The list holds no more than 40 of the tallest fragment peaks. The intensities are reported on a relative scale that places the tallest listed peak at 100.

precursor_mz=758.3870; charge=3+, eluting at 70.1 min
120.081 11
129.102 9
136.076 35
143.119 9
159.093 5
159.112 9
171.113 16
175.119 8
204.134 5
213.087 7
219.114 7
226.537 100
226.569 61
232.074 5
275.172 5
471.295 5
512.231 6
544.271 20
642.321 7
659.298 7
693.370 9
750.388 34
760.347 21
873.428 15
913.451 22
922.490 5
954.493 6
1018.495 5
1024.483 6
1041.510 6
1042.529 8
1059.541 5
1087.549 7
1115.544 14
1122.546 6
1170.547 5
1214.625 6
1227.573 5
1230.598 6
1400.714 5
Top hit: VALDSERWSAVSVITDGPDAGK
Estimated confidence: probable
Bond coverage: 10 of 21; From protein: Coenzyme Q-binding protein COQ10 START domain-containing protein (FOMPIDRAFT_1129080, S8F608); Precursor neutral mass: 2272.139 Da
Annotation: {"204.13": "y2+", "275.17": "y3+", "544.27": "y6+", "659.30": "y7+", "760.35": "y8+", "873.43": "y9+", "1059.54": "y11+", "1087.55": "y21++", "171.11": "b2+", "1115.54": "b10+", "1214.63": "b11+", "1400.71": "b13+", "129.10": "y1-H2O+", "954.49": "y10-H2O+", "1041.51": "y11-H2O+", "642.32": "b12-H2O++", "143.12": "a2+", "159.09": "Imm-W"}
Likely also present: FAAGDLGSPDLGEQYGYQQVR, charge 3, m/z 757.69; its peaks: y1+ 175.12, b2+ 219.11, y5+ 693.37, y6+ 750.39, y7+ 913.45, y9+ 1170.55, y10+ 1227.57

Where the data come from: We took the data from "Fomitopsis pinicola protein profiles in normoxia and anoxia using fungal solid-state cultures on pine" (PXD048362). The specimen is from Fomitopsis pinicola. Proteolysis was carried out with trypsin. The experiment used Orbitrap Exploris 480 as its mass spectrometer.